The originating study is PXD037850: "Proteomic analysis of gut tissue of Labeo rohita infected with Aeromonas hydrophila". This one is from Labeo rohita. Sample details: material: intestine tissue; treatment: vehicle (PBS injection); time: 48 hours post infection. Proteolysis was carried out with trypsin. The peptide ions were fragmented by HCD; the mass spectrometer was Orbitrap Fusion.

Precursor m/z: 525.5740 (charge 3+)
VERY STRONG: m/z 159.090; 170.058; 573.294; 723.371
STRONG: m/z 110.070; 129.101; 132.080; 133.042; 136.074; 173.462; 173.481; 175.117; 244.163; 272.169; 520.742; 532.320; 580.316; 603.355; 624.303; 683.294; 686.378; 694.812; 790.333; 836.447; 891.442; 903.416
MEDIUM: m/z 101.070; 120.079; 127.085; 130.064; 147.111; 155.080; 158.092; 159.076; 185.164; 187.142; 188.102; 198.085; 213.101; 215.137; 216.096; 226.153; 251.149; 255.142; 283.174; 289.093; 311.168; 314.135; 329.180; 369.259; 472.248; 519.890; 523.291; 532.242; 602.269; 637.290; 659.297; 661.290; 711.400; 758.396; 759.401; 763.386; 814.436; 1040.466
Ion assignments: imm. H (110.070), y1-H2O+ (129.101), imm. C(cam) (133.042), imm. Y (136.074), y1+ (147.111), imm. W (159.090), y2-H2O+ (226.153), y2+ (244.163), int AGC[Carbamidomethyl] (289.093), parent-NH3+++ (519.890), y9++ (520.742), y5+ (532.242), y10++ (602.269), y11++ (659.297), y6+ (661.290), y12++ (694.812), y7+ (790.333), y8+ (903.416), y9+ (1040.466)
Best hit: WANYHLEEAGC[Carbamidomethyl]PK (firm)
Modified residues: carbamidomethylation on C11; Elemental formula: C70H99N19O21S; Error: +1.1 ppm; Cleavages seen: 10 of 12; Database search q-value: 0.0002; Observed mass: 1573.700 Da
Likely also present: RVLYAC[Carbamidomethyl]QLTAEPR (3+, m/z 526.28): y1+ (175.117), y2+ (272.169), b3+ (369.259), y4+ (472.248), b4+ (532.320), y5+ (573.294), b5+ (603.355), y6+ (686.378), b6+ (763.386), y7+ (814.436), b7+ (891.442)